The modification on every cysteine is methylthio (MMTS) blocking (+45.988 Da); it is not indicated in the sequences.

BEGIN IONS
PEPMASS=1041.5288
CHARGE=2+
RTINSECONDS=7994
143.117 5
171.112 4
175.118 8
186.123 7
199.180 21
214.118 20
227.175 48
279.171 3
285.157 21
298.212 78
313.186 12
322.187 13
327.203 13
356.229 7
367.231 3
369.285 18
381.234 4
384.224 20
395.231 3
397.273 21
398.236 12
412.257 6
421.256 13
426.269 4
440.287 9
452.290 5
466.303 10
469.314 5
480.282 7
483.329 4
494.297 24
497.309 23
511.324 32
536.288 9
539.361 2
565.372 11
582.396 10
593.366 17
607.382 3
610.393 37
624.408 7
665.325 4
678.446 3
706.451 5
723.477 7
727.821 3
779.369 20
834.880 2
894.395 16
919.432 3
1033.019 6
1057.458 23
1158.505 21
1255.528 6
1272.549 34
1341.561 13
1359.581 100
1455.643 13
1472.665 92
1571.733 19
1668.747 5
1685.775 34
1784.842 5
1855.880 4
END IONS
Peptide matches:
- LLAVNVLSNTYDNEDVFR | firm
Mods: none
Formula: C92H144N24O31
Calculated mass: 2081.0429 Da
Explained intensity: 84%
Cleavages seen: 16 of 17
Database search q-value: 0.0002
Measured neutral mass: 2081.043 Da
Peptide ends: one end was not made by the enzyme
Order not fixed by the main ion series: none
Ions assigned:
y1 +R 175.118
y2 +F 322.187
y3 +V 421.256
y4 +D 536.288
y5 +E 665.325
y6 +N 779.369
y7 +D 894.395
y8 +Y 1057.458
y9 +T 1158.505
y10 +N 1272.549
y11 +S 1359.581
y12 +L 1472.665
y13 +V 1571.733
y14 +N 1685.775
y15 +V 1784.842
y16 +A 1855.880
b2 +LL 227.175
b3 +A 298.212
b5 +VN 511.324
b6 +V 610.393
b7 +L 723.477
y10-17 1255.528
y11-18 1341.561
y12-17 1455.643
y14-17 1668.747
y14-17^2 834.880
y16-18^2 919.432
b5-17 494.297
b6-17 593.366
b7-17 706.451
a2 199.180
a5 483.329
a6 582.396
precursor-17^2 1033.019
internal-AV-28 143.117
internal-AV 171.112
internal-VN-28 186.123
internal-VN 214.118
internal-AVN 285.157
internal-VNV 313.186
internal-NVL 327.203
internal-AVNV 384.224
internal-VNVL 426.269

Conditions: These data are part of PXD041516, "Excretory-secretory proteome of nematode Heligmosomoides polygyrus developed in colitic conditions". Sample: Heligmosomoides polygyrus bakeri. Experimental condition: material: excretory-secretory products; time: L4 stage (6 days post infection). Protease: trypsin. Acquisition was done on LTQ Orbitrap Elite.